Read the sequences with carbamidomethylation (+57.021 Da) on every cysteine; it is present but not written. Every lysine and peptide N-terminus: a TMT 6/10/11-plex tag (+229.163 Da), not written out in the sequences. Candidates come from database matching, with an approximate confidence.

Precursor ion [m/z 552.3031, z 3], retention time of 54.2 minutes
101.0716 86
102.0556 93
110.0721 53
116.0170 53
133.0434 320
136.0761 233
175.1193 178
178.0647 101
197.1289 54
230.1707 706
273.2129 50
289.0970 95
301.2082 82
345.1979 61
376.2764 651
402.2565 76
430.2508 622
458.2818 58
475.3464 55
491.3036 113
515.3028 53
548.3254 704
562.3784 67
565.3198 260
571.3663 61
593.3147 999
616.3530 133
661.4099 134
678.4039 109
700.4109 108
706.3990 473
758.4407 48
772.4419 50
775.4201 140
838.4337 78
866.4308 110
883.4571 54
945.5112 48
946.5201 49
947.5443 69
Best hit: AEYLCQIGDK
Estimated confidence: 0.99
Other contenders: -
Modifications: only the fixed ones; Theoretical neutral mass: 1653.8802 Da; Error: +4.4 ppm; Bonds covered: 9 of 9; Protein: 26S proteasome non-ATPase regulatory subunit 6 (Psmd6, Q99JI4); Location: 108-117; Organism: Mus musculus
Explained peaks: 101.0716 Imm-Q; 102.0556 Imm-E; 133.0434 Imm-C(cam); 136.0761 Imm-Y; 230.1707 tag ion; 273.2129 a1; 289.0970 int(CQ); 301.2082 b1; 376.2764 y1; 402.2565 a2; 430.2508 b2; 491.3036 y2; 548.3254 y3; 565.3198 a3; 593.3147 b3; 661.4099 y4; 678.4039 a4; 706.3990 b4; 772.4419 y5-NH3; 838.4337 a5; 866.4308 b5

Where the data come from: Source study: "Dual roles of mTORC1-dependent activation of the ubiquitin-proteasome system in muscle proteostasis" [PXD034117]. Material from Mus musculus was analysed. Sample details: material: skeletal muscle. Digestion of the proteins employed trypsin. MS used: Q Exactive HF.